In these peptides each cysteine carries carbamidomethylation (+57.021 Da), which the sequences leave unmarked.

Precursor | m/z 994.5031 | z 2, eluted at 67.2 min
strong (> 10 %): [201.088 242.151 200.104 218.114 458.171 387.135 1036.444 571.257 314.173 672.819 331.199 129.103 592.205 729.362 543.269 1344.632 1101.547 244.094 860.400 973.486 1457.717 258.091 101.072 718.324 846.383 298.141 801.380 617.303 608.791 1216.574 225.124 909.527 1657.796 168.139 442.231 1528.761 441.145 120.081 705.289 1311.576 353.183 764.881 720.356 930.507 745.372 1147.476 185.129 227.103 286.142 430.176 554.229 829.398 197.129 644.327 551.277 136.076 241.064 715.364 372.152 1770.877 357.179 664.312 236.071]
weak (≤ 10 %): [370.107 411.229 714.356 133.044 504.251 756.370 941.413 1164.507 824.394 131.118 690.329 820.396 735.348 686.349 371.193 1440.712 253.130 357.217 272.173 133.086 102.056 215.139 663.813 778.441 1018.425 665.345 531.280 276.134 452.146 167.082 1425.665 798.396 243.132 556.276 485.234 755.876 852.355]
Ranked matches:
- KLDGETTDLQDQIAELQA: 99%
PTMs: none; Formula: C83H138N22O34; Theoretical neutral mass: 1986.9746 Da; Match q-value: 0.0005; Source protein: Myosin-10 (MYH10, P35580); Residues: 1059-1076; Precursor neutral mass: 1986.992 Da; Stretches of unproven order: K1-D3, G4-T6, Q17-A18
Peak identities: 201.088 [y2-NH3]; 200.104 [y2-H2O]; 218.114 [y2]; 314.173 [y3-NH3]; 672.819 [b12++]; 331.199 [y3]; 729.362 [b13++]; 1344.632 [b12]; 1101.547 [b10]; 860.400 [b8]; 973.486 [b9]; 1457.717 [b13]; 101.072 [Imm-Q]; 608.791 [b11++]; 1216.574 [b11]; 1657.796 [b15]; 442.231 [y4-H2O]; 1528.761 [b14]; 353.183 [internal ELQ-H2O]; 764.881 [b14++]; 720.356 [b13-H2O++]; 745.372 [b7]; 286.142 [internal LDG]; 829.398 [b15++]; 644.327 [b6]; 551.277 [b10++]; 372.152 [internal QDQ]; 1770.877 [b16]; 357.179 [internal DLQ]; 664.312 [b12-NH3++]; 756.370 [b14-NH3++]; 820.396 [b15-H2O++]; 371.193 [internal ELQ]; 357.217 [b3]; 102.056 [Imm-E]; 663.813 [b12-H2O++]; 531.280 [y5]; 485.234 [internal LQDQ]; 755.876 [b14-H2O++]

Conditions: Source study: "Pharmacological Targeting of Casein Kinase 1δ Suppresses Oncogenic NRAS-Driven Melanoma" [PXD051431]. Origin (species): Homo sapiens. Peptides were generated by digestion with trypsin. Data were collected with HCD fragmentation on Q Exactive.